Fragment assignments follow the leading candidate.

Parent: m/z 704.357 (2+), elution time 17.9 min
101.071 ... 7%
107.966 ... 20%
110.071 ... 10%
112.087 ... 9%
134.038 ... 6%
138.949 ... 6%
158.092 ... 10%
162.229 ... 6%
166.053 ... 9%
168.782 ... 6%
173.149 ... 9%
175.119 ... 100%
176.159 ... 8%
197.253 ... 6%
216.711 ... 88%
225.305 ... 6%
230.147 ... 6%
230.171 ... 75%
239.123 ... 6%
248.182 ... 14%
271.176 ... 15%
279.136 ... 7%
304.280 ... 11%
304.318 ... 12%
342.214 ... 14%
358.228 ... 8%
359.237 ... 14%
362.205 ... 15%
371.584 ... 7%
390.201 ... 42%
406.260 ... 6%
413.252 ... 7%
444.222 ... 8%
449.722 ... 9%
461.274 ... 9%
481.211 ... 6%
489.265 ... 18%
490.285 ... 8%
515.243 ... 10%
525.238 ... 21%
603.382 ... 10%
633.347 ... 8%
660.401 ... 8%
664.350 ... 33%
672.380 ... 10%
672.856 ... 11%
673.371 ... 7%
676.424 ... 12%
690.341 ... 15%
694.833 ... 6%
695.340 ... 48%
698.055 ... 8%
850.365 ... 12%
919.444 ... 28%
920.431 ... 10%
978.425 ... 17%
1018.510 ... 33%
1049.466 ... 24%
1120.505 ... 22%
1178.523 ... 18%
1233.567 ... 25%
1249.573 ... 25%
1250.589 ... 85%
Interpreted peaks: 175.119 is y1 +R; 359.237 is y3 +AL; 919.444 is y8; 1018.510 is y9 +V; 390.201 is b1 +[TMT6plex]-C[Carbamidomethyl]; 489.265 is b2 +V; 690.341 is b4 +NS; 850.365 is b5 +C[Carbamidomethyl]; 978.425 is b6 +Q; 1049.466 is b7 +A; 1120.505 is b8 +A; 158.092 is y1-NH3; 271.176 is y2-NH3; 342.214 is y3-NH3; 413.252 is y4-NH3; 362.205 is a1; 461.274 is a2; 695.340 is precursor-H2O++; 101.071 is imm. Q; 112.087 is imm. R-NH3; 230.171 is tag ion
Top candidate: [TMT6plex]-C[Carbamidomethyl]VNSC[Carbamidomethyl]QAALR
Probability: 0.99
PTMs: a TMT 6/10/11-plex tag on the N-terminus, carbamidomethylation on C1 and carbamidomethylation on C5; Monoisotopic mass: 1406.6961 Da; Bonds covered: 8 of 9; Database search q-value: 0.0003; Neutral mass: 1406.699 Da

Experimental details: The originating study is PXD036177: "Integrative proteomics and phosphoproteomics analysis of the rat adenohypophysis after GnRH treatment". The sample was taken from Rattus norvegicus. Sample conditions: material: adenohypophysis; multiplexed conditions: negative control and GnRH (gonadorelin) treated. Digest: trypsin. Run on Q Exactive HF, fragmented with HCD.